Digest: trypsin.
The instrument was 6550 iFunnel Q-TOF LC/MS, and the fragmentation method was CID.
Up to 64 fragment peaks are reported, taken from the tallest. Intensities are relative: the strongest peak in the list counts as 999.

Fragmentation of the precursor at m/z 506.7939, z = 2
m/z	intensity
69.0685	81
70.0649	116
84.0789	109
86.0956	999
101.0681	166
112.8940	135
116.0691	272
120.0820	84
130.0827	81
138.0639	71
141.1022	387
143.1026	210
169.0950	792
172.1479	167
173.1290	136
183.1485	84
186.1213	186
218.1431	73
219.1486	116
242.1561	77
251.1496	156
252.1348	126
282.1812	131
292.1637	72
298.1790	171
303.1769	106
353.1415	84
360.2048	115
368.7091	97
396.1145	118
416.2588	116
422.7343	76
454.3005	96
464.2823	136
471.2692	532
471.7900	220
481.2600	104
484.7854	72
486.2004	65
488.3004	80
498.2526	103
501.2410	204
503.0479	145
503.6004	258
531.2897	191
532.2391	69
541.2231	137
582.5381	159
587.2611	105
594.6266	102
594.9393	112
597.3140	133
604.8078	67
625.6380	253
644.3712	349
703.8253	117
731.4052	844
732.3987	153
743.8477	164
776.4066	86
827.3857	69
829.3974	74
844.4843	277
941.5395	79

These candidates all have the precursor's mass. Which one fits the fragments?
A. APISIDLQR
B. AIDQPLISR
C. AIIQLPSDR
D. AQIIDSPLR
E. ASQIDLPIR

(A)
b and y ions that find a matching peak: 11 for A, 2 for B, 2 for C, 2 for D and 2 for E.

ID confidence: 99%
Assigned peaks:
* 70.0649 = imm P
* 86.0956 = imm L/I
* 141.1022 = a2
* 169.0950 = b2
* 282.1812 = b3
* 303.1769 = y2
* 416.2588 = y3
* 464.2823 = b5-18
* 471.2692 = y8(2+)
* 531.2897 = y4
* 597.3140 = b6
* 644.3712 = y5
* 731.4052 = y6
* 844.4843 = y7
* 941.5395 = y8